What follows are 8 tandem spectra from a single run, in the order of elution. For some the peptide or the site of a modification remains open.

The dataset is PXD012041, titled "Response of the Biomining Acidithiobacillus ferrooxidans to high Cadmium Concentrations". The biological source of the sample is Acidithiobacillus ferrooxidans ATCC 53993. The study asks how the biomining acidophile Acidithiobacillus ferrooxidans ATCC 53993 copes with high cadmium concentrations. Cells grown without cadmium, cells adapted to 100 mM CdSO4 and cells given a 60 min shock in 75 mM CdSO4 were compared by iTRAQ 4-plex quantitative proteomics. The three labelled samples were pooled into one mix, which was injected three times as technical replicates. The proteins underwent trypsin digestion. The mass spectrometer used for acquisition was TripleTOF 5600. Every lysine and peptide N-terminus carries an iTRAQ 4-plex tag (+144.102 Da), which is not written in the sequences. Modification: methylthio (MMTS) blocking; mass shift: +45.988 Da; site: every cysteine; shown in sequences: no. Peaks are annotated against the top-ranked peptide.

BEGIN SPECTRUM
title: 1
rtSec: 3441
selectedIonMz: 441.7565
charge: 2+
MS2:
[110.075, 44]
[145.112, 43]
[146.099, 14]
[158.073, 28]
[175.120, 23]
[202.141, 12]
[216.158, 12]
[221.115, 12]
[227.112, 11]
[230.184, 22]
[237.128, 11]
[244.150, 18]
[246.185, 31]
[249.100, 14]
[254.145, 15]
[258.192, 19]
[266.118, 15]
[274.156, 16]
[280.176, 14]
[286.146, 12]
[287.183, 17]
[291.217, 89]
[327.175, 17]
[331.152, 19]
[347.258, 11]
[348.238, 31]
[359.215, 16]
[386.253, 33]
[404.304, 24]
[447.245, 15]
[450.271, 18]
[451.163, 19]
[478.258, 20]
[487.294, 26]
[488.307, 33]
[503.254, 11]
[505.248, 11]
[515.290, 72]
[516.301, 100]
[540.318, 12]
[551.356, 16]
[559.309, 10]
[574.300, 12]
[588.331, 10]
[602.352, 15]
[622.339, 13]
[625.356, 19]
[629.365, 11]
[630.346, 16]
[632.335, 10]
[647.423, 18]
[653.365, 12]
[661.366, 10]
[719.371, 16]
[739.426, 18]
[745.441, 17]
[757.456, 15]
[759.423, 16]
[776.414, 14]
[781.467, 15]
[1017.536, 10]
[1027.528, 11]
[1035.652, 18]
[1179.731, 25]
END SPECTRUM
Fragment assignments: 258.192 (b1 +L), 386.253 (b3 +AG), 515.290 (b4 +E)
Putative peptide: LAGEHLV
Confidence in the match: 75%

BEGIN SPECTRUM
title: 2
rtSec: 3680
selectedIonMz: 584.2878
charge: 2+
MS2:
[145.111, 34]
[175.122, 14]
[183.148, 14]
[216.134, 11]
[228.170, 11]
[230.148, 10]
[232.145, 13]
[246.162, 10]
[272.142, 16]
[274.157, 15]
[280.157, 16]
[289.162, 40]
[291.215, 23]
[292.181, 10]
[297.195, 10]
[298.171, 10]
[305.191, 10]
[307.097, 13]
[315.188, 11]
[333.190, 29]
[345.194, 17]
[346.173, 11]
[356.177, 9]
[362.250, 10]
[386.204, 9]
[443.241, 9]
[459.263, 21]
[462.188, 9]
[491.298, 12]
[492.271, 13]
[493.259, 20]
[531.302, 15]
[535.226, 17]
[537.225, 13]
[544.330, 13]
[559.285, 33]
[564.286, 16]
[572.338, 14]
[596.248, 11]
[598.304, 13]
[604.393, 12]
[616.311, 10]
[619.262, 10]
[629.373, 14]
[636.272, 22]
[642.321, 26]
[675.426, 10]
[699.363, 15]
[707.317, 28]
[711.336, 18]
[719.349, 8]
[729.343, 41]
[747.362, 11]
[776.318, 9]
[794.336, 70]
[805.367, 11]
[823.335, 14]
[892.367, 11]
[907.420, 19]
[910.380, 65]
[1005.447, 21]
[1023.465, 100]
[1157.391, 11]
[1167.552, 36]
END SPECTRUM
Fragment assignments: 175.122 (y1 +R), 910.380 (y10), 459.263 (b4), 629.373 (b6 +LG), 892.367 (y10-H2O), 145.111 (intact tag)
Putative peptide: LSGGLGAGSCR
Confidence in the match: 90%
Intensity explained: 13%
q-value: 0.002
Protein match: Keratin, type I cytoskeletal 17 (KRT17, Q04695)
Residues whose order the peaks leave open: S2-G4, L5-G6, A7-C10

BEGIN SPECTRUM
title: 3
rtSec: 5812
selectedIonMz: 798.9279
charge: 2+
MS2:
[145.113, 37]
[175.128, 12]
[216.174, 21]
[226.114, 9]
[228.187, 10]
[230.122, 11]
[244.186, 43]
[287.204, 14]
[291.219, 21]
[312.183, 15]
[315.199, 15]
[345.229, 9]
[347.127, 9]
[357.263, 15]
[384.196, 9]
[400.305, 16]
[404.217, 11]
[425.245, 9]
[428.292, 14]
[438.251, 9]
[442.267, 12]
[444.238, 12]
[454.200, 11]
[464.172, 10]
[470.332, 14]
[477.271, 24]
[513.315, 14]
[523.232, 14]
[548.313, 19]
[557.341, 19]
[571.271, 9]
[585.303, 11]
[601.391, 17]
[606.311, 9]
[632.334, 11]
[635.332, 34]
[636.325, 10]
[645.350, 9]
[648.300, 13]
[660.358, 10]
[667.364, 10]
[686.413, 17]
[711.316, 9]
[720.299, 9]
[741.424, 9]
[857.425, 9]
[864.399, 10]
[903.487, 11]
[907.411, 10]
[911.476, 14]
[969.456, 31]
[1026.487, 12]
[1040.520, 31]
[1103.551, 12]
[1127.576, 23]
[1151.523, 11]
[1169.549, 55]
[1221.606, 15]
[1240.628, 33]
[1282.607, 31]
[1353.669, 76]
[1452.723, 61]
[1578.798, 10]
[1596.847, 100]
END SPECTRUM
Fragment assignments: 1103.551 (y9), 1240.628 (y10 +H), 1353.669 (y11 +I), 357.263 (b2 +VI), 1596.847 (precursor)
Putative peptide: VIHEARTNEDLR
Confidence in the match: 90%
Intensity explained: 20%
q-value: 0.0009
Protein match: DNA2/NAM7 helicase helicase domain-containing protein (A4H96_05540, A0A179BKK3)
Residues whose order the peaks leave open: E4-R12

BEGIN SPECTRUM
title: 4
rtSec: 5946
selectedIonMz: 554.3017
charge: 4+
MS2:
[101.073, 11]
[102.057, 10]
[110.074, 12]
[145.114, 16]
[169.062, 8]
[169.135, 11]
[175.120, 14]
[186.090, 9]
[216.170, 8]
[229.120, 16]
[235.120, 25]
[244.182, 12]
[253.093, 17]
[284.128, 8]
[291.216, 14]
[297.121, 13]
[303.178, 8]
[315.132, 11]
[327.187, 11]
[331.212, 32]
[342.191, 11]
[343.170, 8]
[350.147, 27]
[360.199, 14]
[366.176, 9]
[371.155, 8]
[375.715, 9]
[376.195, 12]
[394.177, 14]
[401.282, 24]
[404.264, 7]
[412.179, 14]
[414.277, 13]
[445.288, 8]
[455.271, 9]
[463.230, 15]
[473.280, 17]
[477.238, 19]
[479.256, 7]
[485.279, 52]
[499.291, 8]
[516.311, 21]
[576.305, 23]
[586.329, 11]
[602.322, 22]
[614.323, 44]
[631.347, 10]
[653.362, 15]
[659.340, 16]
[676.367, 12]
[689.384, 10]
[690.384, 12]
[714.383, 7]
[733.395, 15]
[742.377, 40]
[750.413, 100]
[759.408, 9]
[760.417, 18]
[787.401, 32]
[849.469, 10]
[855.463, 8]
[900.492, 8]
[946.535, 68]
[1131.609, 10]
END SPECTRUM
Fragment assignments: 175.120 (y1 +R), 401.282 (y3 +IL), 516.311 (y4 +D), 653.362 (y5 +H), 327.187 (y5²⁺), 750.413 (y6 +P), 375.715 (y6²⁺), 946.535 (y8 +PV), 1131.609 (y10 +GQ), 244.182 (b1 +V), 331.212 (b2 +S), 485.279 (b4 +PG), 614.323 (b5 +E), 742.377 (b6 +Q), 855.463 (b7 +L), 499.291 (y4-NH3), 733.395 (y6-NH3), 586.329 (a5), 714.383 (a6), 253.093 (internal HD), 366.176 (internal HDI), 371.155 (internal SPGE), 412.179 (internal PGEQ), 479.256 (internal HDIL), 576.305 (internal PHDIL), 110.074 (imm. H)
Putative peptide: VSPGEQLVEGQPVPHDILR
Confidence in the match: 99%
Intensity explained: 54%
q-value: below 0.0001
Protein match: DNA-directed RNA polymerase subunit beta' (rpoC, A0A179B8W5)
Residues whose order the peaks leave open: P3-G4, V8-E9, G10-Q11, P12-V13

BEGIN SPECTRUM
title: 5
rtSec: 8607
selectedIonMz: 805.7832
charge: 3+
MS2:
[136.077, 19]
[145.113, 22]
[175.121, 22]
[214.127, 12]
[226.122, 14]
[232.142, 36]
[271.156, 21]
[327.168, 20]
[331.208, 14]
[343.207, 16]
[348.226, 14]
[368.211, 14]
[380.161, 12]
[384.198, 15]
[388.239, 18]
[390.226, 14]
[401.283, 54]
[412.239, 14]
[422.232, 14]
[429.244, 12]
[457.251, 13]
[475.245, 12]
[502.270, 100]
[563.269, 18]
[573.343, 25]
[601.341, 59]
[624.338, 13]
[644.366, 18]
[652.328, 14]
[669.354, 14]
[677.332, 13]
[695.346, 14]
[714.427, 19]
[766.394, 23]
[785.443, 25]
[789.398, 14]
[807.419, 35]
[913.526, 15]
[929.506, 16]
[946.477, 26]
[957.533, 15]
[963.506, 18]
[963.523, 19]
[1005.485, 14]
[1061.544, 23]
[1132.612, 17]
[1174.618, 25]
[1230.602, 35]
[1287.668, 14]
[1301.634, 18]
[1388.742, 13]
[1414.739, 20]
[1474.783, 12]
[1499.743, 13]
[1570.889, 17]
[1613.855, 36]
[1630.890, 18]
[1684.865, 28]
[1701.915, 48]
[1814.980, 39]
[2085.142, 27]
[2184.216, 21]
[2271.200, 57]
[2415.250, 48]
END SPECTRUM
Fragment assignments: 175.121 (y1 +R), 401.283 (y3 +IL), 644.366 (y6 +GAD), 963.523 (y8 +RY), 1630.890 (y14), 1701.915 (y15 +A), 1814.980 (y16 +I), 957.533 (y17²⁺ +V), 2085.142 (y19 +GN), 2184.216 (y20 +V), 232.142 (b1 +S), 331.208 (b2 +V), 388.239 (b3 +G), 502.270 (b4 +N), 601.341 (b5 +V), 714.427 (b6 +I), 1061.544 (y9-NH3), 1174.618 (y10-NH3), 1388.742 (y12-NH3), 1613.855 (y14-NH3), 573.343 (a5), 136.077 (imm. Y)
Putative peptide: SVGNVIAPQTIIDRYGADILR
Confidence in the match: 99%
Intensity explained: 46%
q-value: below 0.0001
Protein match: Isoleucine--tRNA ligase (ileS, A0A2W1K678)
Residues whose order the peaks leave open: P8-D13, R14-Y15, G16-D18

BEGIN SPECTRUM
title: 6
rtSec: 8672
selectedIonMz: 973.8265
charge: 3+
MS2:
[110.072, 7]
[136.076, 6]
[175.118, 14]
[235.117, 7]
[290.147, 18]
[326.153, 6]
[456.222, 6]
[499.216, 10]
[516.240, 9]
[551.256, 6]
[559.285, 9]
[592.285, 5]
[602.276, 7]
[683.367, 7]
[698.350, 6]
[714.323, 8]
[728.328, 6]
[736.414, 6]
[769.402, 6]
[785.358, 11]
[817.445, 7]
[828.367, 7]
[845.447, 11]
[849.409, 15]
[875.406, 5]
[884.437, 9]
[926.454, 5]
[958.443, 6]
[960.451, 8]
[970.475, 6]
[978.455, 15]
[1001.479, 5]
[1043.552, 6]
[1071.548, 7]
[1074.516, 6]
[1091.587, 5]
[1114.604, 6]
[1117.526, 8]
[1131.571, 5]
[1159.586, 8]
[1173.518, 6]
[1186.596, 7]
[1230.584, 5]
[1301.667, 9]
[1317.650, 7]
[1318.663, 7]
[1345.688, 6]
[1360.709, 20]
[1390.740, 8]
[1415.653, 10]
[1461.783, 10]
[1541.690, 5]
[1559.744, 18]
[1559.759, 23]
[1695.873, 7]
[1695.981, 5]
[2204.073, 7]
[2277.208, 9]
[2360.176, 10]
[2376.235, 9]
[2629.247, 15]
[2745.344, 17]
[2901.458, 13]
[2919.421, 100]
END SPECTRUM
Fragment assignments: 175.118 (y1 +R), 290.147 (y2 +D), 516.240 (y4 +PE), 849.409 (y7 +SFV), 978.455 (y8 +E), 1360.709 (y11 +LLR), 559.285 (b4), 1159.586 (b10), 1559.759 (b13 +WVD), 2745.344 (b23), 499.216 (y4-NH3), 960.451 (y8-H2O), 1117.526 (y9-NH3), 698.350 (b5-NH3), 769.402 (b6-NH3)
Putative peptide: LEGDRASTQGWVDLLRESFVPEDR
Confidence in the match: 90%
Intensity explained: 29%
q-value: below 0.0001
Protein match: Ribulose bisphosphate carboxylase large chain 1 (cbbL1, B7JB30)
Residues whose order the peaks leave open: L1-D4, R5-G10, W11-D13, L14-R16, S18-V20, P21-E22

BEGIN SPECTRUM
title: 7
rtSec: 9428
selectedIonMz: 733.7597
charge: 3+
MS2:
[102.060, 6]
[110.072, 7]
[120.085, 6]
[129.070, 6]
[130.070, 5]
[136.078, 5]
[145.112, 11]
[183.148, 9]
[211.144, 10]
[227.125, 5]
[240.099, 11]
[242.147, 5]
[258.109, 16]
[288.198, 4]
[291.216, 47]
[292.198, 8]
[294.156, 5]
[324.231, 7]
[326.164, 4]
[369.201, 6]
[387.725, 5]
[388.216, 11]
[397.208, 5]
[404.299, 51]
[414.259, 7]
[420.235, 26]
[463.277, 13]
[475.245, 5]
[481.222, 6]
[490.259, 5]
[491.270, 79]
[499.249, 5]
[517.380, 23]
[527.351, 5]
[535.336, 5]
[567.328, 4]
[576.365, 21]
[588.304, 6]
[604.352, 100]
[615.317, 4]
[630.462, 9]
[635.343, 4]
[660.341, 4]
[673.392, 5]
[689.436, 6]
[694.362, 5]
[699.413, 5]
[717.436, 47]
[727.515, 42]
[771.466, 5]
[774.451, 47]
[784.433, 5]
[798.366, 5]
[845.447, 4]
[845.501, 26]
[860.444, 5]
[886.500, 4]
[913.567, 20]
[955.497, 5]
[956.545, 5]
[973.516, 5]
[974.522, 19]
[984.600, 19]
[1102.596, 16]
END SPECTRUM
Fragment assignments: 291.216 (y1 +K), 404.299 (y2 +L), 517.380 (y3 +I), 630.462 (y4 +L), 727.515 (y5 +P), 913.567 (y7 +GE), 984.600 (y8 +A), 420.235 (b2 +FQ), 491.270 (b3 +A), 604.352 (b4 +L), 717.436 (b5 +I), 774.451 (b6 +G), 845.501 (b7 +A), 974.522 (b8 +E), 1102.596 (b9 +Q), 463.277 (a3), 183.148 (internal PL-CO), 211.144 (internal PL), 242.147 (internal QI), 258.109 (internal EQ), 397.208 (internal GEPL)
Putative peptide: FQALIGAEQIAGEPLILK
Confidence in the match: 99%
Intensity explained: 71%
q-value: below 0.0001
Protein match: Histidine--tRNA ligase (hisS, A0A2W1JZY1)
Residues whose order the peaks leave open: F1-Q2, G12-E13

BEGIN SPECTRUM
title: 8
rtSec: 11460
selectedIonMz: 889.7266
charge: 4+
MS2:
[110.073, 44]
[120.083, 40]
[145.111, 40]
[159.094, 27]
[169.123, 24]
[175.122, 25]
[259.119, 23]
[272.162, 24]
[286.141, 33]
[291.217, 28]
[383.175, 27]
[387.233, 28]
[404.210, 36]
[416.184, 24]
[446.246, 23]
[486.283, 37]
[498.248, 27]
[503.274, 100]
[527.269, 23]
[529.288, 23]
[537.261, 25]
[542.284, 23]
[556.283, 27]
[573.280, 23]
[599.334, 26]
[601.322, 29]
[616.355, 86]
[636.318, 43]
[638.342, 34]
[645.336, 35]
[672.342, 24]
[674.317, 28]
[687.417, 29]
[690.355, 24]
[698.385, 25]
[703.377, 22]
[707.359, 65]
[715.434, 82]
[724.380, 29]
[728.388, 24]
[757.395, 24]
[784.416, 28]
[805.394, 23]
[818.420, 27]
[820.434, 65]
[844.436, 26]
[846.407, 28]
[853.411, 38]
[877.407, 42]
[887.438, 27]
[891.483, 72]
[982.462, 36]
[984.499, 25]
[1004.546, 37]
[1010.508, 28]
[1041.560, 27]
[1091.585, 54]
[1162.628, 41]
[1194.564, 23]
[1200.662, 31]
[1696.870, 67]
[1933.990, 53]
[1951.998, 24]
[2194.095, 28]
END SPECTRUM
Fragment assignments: 636.318 (y4), 707.359 (y5 +A), 820.434 (y6 +L), 891.483 (y7 +A), 446.246 (y7²⁺), 1004.546 (y8 +L), 1091.585 (y9 +S), 1162.628 (y10 +A), 404.210 (b2 +QM), 503.274 (b3 +V), 616.355 (b4 +I), 715.434 (b5 +V), 1041.560 (b9), 784.416 (b13²⁺), 1696.870 (b14 +E), 1951.998 (b17 +PGT), 2194.095 (b19 +LE), 844.436 (y15-H2O²⁺), 599.334 (b4-NH3), 698.385 (b5-NH3), 1933.990 (b17-H2O), 110.073 (imm. H), 120.083 (imm. F), 159.094 (imm. W)
Putative peptide: QMVIVPGATHLFEEPGTLEEAASLALAWFQR
Confidence in the match: 90%
Intensity explained: 50%
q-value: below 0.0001
Protein match: Alpha/beta hydrolase (DN052_15380, A0A2W1KBI6)
Residues whose order the peaks leave open: Q1-M2, P6-T9, H10-E13, P15-T17, L18-E19, E20-A21, W28-R31